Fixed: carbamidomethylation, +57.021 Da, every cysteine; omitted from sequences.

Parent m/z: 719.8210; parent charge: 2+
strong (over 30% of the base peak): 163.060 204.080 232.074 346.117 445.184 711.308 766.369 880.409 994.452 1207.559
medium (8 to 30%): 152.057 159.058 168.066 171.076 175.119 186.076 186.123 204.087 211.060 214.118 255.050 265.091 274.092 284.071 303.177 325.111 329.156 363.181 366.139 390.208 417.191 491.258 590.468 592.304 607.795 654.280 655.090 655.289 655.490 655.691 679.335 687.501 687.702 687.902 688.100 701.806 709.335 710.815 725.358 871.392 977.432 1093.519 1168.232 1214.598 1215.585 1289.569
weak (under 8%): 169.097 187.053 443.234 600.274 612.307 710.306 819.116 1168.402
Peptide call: CANVNNSSTTSQR, probability 99%
Mods: only the fixed ones; Molecular formula: C53H91N21O24S; Mass error: +0.6 ppm; Bond coverage: 11 of 12; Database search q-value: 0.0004; Order not shown by the fragments: C1-A2
Assignments: 175.119 [y1], 186.123 [int. NV-CO], 204.080 [a2], 214.118 [int. NV], 232.074 [b2], 303.177 [y2], 346.117 [b3], 390.208 [y3], 417.191 [a4], 445.184 [b4], 491.258 [y4], 592.304 [y5], 679.335 [y6], 710.815 [precursor-H2O^2], 711.308 [precursor-NH3^2], 766.369 [y7], 880.409 [y8], 977.432 [y9-NH3], 994.452 [y9], 1093.519 [y10], 1207.559 [y11]

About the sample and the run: The sample was digested using trypsin. Fragment ions were generated by HCD.